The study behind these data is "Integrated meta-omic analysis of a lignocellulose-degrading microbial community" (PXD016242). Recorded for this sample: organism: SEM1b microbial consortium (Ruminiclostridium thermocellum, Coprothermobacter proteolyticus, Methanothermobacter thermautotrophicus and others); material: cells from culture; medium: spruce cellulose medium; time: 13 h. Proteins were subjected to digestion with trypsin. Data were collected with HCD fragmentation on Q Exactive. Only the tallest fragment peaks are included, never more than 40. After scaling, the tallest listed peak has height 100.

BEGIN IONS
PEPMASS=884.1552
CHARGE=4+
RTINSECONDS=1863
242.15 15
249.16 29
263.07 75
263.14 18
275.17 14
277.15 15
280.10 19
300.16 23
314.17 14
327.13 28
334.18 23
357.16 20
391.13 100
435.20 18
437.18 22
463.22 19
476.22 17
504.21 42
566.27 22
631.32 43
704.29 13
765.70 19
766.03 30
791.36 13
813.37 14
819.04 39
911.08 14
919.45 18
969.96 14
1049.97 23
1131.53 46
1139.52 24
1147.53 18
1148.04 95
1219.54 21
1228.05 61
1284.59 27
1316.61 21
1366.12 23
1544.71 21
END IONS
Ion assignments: y3+ = 275.17, y4+ = 435.20, y6+ = 631.32, y7+ = 791.36, y8+ = 919.45, y10+ = 1131.53, y10++ = 566.27, y12+ = 1316.61, y14+ = 1544.71, y18++ = 969.96, y19++ = 1049.97, y21++ = 1148.04, y21+++ = 765.70, y22++ = 1228.05, y22+++ = 819.04, y23++ = 1284.59, y24++ = 1366.12, y24+++ = 911.08, b2+ = 263.07, b3+ = 391.13, b4+ = 504.21, b6+ = 704.29, y21-NH3++ = 1139.52, y22-NH3++ = 1219.54, b3-CH4SO+ = 327.13, a4+ = 476.22, internal QL = 242.15, internal YI-CO = 249.16, internal VY = 263.14, internal YI = 277.15, internal EAV = 300.16, internal LEA = 314.17, internal AVY = 334.18, internal C[Carbamidomethyl]PV = 357.16, internal YIC[Carbamidomethyl] = 437.18, internal EAVY = 463.22, y21+++ 13C = 766.03
Peptide: DM[Oxidation]QLEAVYIC[Carbamidomethyl]PVC[Carbamidomethyl]GHTVLDNAPDKC[Carbamidomethyl]PVC[Carbamidomethyl]GAK - 99%
Modifications: oxidation on M2, carbamidomethylation on C10, carbamidomethylation on C13, carbamidomethylation on C25 and carbamidomethylation on C28; Theoretical neutral mass: 3532.5917 Da; Share of listed intensity explained: 96%; Cleavages seen: 18 of 30; Protein's organism: Acetivibrio thermocellus; Neutral mass: 3532.592 Da